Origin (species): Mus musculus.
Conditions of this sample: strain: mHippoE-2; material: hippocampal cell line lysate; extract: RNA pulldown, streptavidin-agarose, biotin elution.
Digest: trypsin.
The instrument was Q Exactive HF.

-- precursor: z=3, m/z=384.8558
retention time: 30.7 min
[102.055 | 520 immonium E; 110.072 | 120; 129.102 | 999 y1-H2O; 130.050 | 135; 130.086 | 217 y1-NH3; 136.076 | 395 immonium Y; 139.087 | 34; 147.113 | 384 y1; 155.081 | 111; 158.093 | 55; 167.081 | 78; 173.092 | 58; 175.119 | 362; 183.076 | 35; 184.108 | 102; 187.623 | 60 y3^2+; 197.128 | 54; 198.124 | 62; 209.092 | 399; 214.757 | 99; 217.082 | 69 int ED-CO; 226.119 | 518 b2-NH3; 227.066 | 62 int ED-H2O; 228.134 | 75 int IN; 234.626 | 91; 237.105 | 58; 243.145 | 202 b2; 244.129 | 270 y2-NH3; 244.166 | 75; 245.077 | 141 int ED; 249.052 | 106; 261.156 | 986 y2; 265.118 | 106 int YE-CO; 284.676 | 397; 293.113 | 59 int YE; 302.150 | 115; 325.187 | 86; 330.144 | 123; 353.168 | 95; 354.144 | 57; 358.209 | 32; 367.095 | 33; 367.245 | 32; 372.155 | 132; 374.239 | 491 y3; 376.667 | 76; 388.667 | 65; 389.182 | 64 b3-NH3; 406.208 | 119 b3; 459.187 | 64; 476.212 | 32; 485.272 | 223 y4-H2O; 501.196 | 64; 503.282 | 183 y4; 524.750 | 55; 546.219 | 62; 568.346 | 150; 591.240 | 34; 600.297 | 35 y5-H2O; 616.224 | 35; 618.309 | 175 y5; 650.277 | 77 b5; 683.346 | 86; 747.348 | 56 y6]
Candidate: NKYEDEINK
Estimated probability: 0.99
Modifications: none
Molecular formula: C49H77N13O19
Precursor mass error: -0.3 ppm
Matched intensity: 63%
Bond coverage: 7 of 8
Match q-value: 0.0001
Residues the ladder does not order: N1-K2